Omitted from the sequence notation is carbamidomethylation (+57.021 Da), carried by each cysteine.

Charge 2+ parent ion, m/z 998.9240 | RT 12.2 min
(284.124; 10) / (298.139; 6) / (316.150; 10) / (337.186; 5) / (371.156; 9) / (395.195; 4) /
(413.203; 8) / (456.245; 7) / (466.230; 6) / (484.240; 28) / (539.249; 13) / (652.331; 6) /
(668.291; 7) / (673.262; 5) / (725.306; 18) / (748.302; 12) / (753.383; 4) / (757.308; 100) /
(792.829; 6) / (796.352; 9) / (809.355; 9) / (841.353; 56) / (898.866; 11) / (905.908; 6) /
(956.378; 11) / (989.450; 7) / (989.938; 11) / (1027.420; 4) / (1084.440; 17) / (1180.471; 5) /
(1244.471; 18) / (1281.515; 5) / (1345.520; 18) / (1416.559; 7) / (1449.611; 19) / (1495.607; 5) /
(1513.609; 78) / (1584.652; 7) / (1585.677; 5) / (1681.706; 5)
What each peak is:
  395.195 y(3)
  539.249 y(5)
  668.291 y(6)
  796.352 y(8)
  956.378 y(9)
  1027.420 y(10)
  1084.440 y(11)
  1244.471 y(12)
  1345.520 y(13)
  673.262 y(13) 2+
  1416.559 y(14)
  1513.609 y(15)
  757.308 y(15) 2+
  1584.652 y(16)
  792.829 y(16) 2+
  1681.706 y(17)
  841.353 y(17) 2+
  898.866 y(18) 2+
  316.150 b(3)
  413.203 b(4)
  484.240 b(5)
  652.331 b(7)
  753.383 b(8)
  1180.471 y(12)-CH4SO
  1281.515 y(13)-CH4SO
  1449.611 y(15)-CH4SO
  1495.607 y(15)-H2O
  725.306 y(15)-CH4SO 2+
  748.302 y(15)-H2O 2+
  809.355 y(17)-CH4SO 2+
  298.139 b(3)-H2O
  466.230 b(5)-H2O
  456.245 a(5)
  284.124 DPA internal
  337.186 PAPA internal
  371.156 SDPA internal
Candidate: ISDPAPATCGACGAEGSM(+15.99)TK (very strong)
Modified residues: oxidation on M18
Precursor mass error: -0.1 ppm
Matched intensity: 95%
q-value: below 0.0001
Species: Myxococcus xanthus
Order taken from the database: I1-S2, G13-A14, G16-S17, M18-K20

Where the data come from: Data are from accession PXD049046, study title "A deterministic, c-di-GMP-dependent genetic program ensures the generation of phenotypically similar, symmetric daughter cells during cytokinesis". Sample organism: Myxococcus xanthus. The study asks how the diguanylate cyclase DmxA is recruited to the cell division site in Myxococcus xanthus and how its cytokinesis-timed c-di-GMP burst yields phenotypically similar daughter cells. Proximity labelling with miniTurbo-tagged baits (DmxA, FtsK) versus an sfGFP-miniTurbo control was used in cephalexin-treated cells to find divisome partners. The sample: material: cells; treatment: biotin 100 µM and cephalexin 35 µg/ml; time: 4 h; medium: 1% CTT liquid medium; extract: streptavidin enrichment of biotinylated proteins, on-bead tryptic digest. The proteins had been digested by trypsin. Fragmentation was carried out by HCD, with Orbitrap Exploris 480 as the instrument.